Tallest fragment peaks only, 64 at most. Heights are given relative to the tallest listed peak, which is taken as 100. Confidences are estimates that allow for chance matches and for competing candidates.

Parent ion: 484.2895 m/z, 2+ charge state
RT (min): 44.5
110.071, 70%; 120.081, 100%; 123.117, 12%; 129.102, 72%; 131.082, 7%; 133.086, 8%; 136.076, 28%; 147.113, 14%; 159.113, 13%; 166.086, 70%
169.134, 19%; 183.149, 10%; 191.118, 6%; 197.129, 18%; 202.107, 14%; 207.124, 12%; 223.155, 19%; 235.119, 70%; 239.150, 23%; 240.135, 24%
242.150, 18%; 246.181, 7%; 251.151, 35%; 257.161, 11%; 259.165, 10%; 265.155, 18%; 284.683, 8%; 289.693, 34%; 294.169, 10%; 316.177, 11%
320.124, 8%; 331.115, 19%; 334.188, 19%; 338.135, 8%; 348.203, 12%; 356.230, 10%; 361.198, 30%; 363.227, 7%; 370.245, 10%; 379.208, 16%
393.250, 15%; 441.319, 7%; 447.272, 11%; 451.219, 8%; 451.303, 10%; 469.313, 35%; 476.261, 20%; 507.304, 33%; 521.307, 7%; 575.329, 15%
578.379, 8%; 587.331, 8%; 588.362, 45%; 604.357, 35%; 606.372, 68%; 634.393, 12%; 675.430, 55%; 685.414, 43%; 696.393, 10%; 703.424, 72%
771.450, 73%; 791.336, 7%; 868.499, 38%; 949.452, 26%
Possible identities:
1) VPHLQKVF - very strong, 99%
Modified residues: none; Formula: C47H74N12O10; Mass error: -0.7 ppm; Order not fixed by the main ion series: none
Ion assignments: H immonium = 110.07, F immonium = 120.08, y1+ = 166.09, a2+ = 169.13, b2+ = 197.13, y2+ = 265.16, b3-H2O+ = 316.18, b3+ = 334.19, internal-PHL = 348.20, internal-QKV = 356.23, internal-LQK = 370.25, internal-HLQ = 379.21, y3+ = 393.25, b4+ = 447.27, internal-LQKV = 469.31, internal-PHLQ = 476.26, internal-HLQK = 507.30, y4+ = 521.31, b5+ = 575.33, internal-PHLQK = 604.36, y5+ = 634.39, a6+ = 675.43, b6-H2O+ = 685.41, b6+ = 703.42, y6+ = 771.45, y7+ = 868.50

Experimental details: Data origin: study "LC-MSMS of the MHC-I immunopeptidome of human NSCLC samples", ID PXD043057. This sample is of Homo sapiens origin. The sample: material: lung tumor tissue; clinical group: non-small cell lung carcinoma; extract: MHC class I immunoprecipitation (W6/32), eluted peptides. The peptides were measured without protease digestion. Instrument | orbitrap.